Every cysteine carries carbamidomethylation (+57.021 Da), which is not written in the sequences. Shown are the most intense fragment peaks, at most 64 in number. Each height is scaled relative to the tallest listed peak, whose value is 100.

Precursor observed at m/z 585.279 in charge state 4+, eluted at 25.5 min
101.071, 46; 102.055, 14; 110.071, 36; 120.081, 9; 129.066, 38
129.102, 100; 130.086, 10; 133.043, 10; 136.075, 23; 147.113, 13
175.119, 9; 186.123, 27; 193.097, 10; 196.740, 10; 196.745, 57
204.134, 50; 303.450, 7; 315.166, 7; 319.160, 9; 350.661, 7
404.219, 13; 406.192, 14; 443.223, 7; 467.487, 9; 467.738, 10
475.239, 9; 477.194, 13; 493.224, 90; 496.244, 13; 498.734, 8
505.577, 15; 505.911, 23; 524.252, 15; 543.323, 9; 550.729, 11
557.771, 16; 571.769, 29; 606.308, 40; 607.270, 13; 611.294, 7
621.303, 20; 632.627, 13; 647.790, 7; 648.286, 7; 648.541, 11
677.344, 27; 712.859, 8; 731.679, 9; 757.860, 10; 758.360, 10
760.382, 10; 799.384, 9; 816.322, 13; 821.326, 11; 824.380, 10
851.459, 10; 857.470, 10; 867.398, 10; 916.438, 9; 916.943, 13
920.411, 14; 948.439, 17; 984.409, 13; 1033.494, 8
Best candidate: GAEGKPPGHSSHVLCM(+15.99)AISSDGK, probability 99%
PTMs: oxidation on M16; Explained intensity: 66%; Cleavages seen: 13 of 22; From protein: U3 small nucleolar RNA-interacting protein 2 (RRP9, O43818); Measured neutral mass: 2337.087 Da; Order taken from the database: G1-A2, E3-K5, P6-H12
What each peak is:
129.102 → y1-H2O
493.224 → y5
204.134 → y2
101.071 → a2
606.308 → y6
129.066 → b2
110.071 → immonium H
571.769 → b12 2+
186.123 → y2-H2O
677.344 → y7
505.911 → b15 3+ isotope
621.303 → b13 2+
948.439 → y18 2+
505.577 → b15 3+
406.192 → y4
102.055 → immonium E
920.411 → y9-CH4SO
632.627 → y18 3+
916.943 → y18-CH4SO 2+ isotope
147.113 → y1
984.409 → y9
758.360 → b15 2+ isotope
133.043 → immonium C(cam)
760.382 → y8-CH4SO
757.860 → b15 2+
824.380 → y8
130.086 → y1-NH3
319.160 → y3
916.438 → y18-CH4SO 2+
1033.494 → y10-CH4SO
443.223 → b5
315.166 → int EGK

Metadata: Biological source: Homo sapiens. Sample conditions: strain: HEK293; material: cells; method: SILAC labelling; fraction: 13. The protease here was trypsin. Fragmentation method: HCD.